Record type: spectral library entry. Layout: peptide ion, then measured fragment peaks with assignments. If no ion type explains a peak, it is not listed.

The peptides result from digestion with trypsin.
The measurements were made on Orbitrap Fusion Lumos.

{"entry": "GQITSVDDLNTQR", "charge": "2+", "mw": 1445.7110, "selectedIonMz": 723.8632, "data": [[1148.552,100.0,"y(10)"],[1047.505,71.0,"y(9)"],[186.087,60.6,"b(2)"],[861.406,46.7,"y(7)"],[631.352,36.0,"y(5)"],[960.471,35.1,"y(8)"],[746.380,30.2,"y(6)"],[1261.637,28.3,"y(11)"],[169.061,14.6,"b(2)-NH3"],[175.119,11.7,"y(1)"],[518.269,7.5,"y(4)"],[215.139,6.7,"internal-IT"],[228.134,6.5,"internal-LN"],[299.172,5.9,"b(3)"],[1243.623,5.5,"y(11)-H2O"],[1130.541,5.0,"y(10)-H2O"],[404.226,4.4,"y(3)"],[1030.481,3.9,"y(9)-NH3"],[844.379,3.8,"y(7)-NH3"],[501.240,3.7,"y(4)-NH3"],[197.128,3.5,"internal-IT-H2O"],[729.349,3.3,"y(6)-NH3"],[158.093,3.0,"a(2)"],[187.144,2.7,"internal-IT-CO"],[843.388,2.7,"y(7)-H2O"],[187.108,2.4,"internal-SV"],[400.219,2.2,"b(4)"]]}
Confidence: 99%

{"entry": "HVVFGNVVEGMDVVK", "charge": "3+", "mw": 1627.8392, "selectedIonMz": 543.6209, "data": [[654.336,100.0,"b(6)"],[777.383,62.2,"y(7)"],[753.405,52.4,"b(7)"],[648.339,32.9,"y(6)"],[876.451,26.6,"y(8)"],[759.371,16.2,"y(7)-H2O"],[540.293,15.4,"b(5)"],[725.409,13.5,"a(7)"],[336.204,12.4,"b(3)"],[237.135,12.4,"b(2)"],[483.273,11.8,"b(4)"],[626.340,9.9,"a(6)"],[246.182,8.4,"y(2)"],[433.139,7.7,"internal-EGMD"],[209.140,7.1,"a(2)"],[318.193,6.8,"b(3)-H2O"],[403.166,6.3,"internal-GMDV"],[304.097,6.3,"internal-GMD"],[345.250,6.2,"y(3)"],[201.124,5.5,"internal-VE-CO"],[147.113,5.4,"y(1)"],[637.313,5.4,"b(6)-NH3"],[736.380,5.3,"b(7)-NH3"],[460.277,5.2,"y(4)"],[229.119,4.3,"internal-VE"],[591.317,3.7,"y(5)"],[852.470,3.2,"b(8)"],[173.129,2.3,"y(3)^2"],[418.211,2.0,"internal-VFGN"]]}
Confidence: 99%